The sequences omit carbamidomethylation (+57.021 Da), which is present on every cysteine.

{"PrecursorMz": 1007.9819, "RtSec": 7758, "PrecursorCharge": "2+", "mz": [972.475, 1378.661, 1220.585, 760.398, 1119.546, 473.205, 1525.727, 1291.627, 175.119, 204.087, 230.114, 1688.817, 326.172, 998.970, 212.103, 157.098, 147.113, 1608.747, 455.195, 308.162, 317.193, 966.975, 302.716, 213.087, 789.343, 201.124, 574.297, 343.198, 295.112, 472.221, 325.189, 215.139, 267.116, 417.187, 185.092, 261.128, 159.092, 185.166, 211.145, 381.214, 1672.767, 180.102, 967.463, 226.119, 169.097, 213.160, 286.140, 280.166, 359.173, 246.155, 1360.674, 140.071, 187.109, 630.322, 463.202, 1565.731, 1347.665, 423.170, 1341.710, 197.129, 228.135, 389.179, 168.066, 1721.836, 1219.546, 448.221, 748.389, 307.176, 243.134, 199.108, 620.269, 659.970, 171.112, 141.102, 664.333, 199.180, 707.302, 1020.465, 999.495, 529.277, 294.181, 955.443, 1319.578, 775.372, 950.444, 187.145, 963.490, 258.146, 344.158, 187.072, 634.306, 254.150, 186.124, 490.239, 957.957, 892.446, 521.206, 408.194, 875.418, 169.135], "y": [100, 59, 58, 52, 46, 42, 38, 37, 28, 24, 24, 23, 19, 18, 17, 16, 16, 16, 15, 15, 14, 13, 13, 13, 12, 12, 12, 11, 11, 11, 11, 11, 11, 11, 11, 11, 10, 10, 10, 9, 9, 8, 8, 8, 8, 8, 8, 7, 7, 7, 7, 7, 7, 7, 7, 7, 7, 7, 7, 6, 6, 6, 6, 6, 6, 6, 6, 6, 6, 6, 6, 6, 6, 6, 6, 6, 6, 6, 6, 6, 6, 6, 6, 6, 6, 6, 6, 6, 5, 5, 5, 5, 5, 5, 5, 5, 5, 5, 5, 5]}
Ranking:
  QTLM(+15.99)FSATFPDSVQEAAR: 99%
PTMs: oxidation on M4
Chemical formula: C87H135N23O30S
Precursor mass error: +1.3 ppm
Explained intensity: 58%
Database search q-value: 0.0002
Measured neutral mass: 2013.949 Da
Assigned peaks: 169.097 = int(SV-H2O), 175.119 = y1, 187.109 = int(SV), 187.145 = int(TL-CO), 197.129 = int(TL-H2O), 212.103 = b2-H2O, 213.087 = b2-NH3, 215.139 = int(TL), 228.135 = int(VQ), 230.114 = b2, 246.155 = y2, 261.128 = int(LM(+15.99)), 267.116 = int(M(+15.99)F-CO), 295.112 = int(M(+15.99)F), 317.193 = y3, 325.189 = b3-H2O, 326.172 = b3-NH3, 343.198 = b3, 408.194 = int(LM(+15.99)F), 472.221 = b4-H2O, 473.205 = b4-NH3, 490.239 = b4, 574.297 = y5, 620.269 = b5-NH3, 707.302 = b6-NH3, 760.398 = y7, 875.418 = y8, 955.443 = y9-NH3, 972.475 = y9, 998.970 = p-H2O++, 1119.546 = y10, 1220.585 = y11, 1291.627 = y12, 1378.661 = y13, 1525.727 = y14, 1672.767 = y15

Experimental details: The study covers Caenorhabditis elegans and Homo sapiens. The digestion used trypsin. Fragmentation by HCD; spectra measured on Q Exactive HF.